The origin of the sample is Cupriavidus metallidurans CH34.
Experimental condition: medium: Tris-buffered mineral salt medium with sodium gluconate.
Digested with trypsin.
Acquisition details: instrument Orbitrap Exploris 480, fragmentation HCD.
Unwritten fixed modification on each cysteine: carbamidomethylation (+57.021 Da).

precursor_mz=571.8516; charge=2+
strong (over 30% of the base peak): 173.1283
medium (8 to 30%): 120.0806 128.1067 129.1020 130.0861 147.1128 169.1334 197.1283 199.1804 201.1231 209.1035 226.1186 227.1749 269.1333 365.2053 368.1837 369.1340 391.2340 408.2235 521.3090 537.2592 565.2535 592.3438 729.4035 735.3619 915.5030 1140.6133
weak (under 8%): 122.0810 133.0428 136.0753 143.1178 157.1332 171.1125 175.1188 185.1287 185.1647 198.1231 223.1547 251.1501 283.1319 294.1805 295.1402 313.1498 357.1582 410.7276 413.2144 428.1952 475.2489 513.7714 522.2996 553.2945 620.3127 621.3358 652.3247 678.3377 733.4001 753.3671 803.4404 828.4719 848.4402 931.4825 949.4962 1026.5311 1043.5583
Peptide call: ILLANNIPFK [near certain, 99%]
Mods: none
Calculated mass: 1141.6859 Da
Matched intensity: 22%
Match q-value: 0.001
Protein match: Histidine--tRNA ligase (hisS, Q1LLJ2)
Protein's organism: Cupriavidus metallidurans
Neutral mass: 1141.689 Da
Identified fragments:
120.08 immonium F
129.10 y1-H2O
130.09 y1-NH3
147.11 y1
199.18 a2
227.17 b2
294.18 y2
391.23 y3
803.44 y7